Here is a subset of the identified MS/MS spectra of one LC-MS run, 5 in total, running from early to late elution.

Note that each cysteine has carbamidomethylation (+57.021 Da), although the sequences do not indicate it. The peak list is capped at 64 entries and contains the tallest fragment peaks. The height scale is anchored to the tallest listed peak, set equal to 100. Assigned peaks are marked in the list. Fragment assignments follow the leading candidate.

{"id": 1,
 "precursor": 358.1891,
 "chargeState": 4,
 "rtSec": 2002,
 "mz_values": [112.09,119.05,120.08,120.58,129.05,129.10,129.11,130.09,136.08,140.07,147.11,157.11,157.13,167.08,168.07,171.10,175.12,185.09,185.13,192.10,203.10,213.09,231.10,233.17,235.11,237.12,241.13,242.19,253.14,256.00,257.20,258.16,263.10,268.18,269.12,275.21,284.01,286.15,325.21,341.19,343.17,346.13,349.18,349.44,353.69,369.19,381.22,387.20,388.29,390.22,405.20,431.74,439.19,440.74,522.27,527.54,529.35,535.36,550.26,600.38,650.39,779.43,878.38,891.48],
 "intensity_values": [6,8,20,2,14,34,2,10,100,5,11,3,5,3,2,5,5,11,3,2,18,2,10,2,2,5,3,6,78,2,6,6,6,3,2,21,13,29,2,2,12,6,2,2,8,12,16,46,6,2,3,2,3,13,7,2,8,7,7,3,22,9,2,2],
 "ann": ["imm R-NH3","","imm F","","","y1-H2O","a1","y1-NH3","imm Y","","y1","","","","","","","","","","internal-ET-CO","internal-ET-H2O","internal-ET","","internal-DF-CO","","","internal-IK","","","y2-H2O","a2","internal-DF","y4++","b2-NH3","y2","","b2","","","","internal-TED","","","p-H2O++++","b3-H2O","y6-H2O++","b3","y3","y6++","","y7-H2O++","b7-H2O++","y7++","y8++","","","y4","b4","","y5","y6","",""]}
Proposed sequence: RETYTEDFIKK
How sure: 0.99
Modified residues: none
Explained intensity: 68%
Cleavages seen: 9 of 10
Residues the ladder does not order: R1-E2

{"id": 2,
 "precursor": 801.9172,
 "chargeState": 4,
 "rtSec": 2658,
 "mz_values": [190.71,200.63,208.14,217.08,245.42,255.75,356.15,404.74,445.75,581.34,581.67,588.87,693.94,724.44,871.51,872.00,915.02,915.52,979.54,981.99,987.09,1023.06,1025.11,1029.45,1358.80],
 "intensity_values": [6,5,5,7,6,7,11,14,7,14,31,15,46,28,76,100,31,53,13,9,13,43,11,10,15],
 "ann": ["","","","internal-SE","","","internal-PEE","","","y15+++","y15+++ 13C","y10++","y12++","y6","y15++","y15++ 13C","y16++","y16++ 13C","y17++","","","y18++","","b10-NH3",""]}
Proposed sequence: ETAIQTEDSAISESPEEPLPNLKPKPNLR with an M+1 precursor
How sure: 0.85
Modified residues: none
Explained intensity: 83%
Cleavages seen: 7 of 28
Residues the ladder does not order: E1-I11, P15-E17, P18-L19, P20-K23, P24-R29

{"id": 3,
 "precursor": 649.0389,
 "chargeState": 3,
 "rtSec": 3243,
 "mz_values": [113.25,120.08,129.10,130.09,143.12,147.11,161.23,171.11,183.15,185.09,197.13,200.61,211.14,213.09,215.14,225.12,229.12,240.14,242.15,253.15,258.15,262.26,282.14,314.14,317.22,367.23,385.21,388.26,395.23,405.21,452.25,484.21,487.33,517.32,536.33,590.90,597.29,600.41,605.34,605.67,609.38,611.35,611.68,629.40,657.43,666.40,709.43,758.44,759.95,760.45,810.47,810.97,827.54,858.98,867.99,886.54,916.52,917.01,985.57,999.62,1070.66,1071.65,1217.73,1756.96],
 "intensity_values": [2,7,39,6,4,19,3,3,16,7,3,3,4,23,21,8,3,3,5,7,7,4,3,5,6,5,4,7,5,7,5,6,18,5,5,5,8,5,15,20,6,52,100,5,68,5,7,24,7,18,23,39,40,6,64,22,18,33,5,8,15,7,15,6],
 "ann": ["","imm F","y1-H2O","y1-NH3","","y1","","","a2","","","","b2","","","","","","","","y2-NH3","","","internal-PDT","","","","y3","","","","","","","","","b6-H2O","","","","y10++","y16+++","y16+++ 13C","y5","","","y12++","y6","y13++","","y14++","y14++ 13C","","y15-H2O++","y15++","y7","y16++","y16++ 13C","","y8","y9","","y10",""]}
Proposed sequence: LPDTTSIFALKEIQLQK
How sure: 0.99
Modified residues: none
Explained intensity: 61%
Cleavages seen: 13 of 16
Residues the ladder does not order: S6-I7, I13-Q14, L15-Q16

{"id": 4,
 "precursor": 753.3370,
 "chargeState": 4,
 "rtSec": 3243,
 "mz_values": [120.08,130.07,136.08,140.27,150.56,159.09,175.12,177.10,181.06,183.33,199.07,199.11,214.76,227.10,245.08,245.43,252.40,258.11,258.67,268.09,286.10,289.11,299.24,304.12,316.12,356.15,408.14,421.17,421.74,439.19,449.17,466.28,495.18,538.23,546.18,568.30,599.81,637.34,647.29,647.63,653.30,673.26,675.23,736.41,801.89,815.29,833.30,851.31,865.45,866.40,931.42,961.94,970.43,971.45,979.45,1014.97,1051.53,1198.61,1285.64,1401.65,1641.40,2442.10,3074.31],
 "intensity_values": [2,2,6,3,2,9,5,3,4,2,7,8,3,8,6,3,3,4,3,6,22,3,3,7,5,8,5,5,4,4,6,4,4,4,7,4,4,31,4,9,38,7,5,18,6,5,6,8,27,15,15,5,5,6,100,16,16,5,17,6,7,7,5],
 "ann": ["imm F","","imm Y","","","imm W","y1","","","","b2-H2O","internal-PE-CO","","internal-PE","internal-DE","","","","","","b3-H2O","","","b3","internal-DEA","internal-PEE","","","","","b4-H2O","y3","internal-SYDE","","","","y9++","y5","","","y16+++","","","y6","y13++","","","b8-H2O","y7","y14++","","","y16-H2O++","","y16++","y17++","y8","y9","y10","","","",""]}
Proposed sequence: [Acetyl]-SSSYDEASLAPEETTDSFWEVGNYKR
How sure: 0.99
Modified residues: acetylation on the N-terminus
Explained intensity: 71%
Cleavages seen: 13 of 25
Residues the ladder does not order: S1-S3, Y4-L9, P11-E12, T14-D16, G22-N23, Y24-K25

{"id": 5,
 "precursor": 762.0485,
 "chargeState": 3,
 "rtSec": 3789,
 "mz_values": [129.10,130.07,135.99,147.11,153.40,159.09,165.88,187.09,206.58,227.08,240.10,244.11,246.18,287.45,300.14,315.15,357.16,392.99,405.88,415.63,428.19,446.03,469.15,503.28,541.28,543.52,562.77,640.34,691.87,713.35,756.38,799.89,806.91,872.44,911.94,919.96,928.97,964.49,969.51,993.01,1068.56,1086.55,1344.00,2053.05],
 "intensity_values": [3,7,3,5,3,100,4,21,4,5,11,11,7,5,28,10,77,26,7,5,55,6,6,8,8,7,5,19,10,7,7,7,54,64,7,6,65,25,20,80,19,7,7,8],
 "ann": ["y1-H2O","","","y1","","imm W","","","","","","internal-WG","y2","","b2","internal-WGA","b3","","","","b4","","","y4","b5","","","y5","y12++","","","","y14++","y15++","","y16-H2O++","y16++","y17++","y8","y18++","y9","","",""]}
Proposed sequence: [Acetyl]-AWGAIMTEADKVSELHQEVK
How sure: 0.99
Modified residues: acetylation on the N-terminus
Explained intensity: 79%
Cleavages seen: 12 of 19
Residues the ladder does not order: A1-W2, T7-E8, A9-K11, S13-L15, Q17-E18

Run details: Species of origin: Homo sapiens. Protease for the digest: trypsin. These are HCD spectra.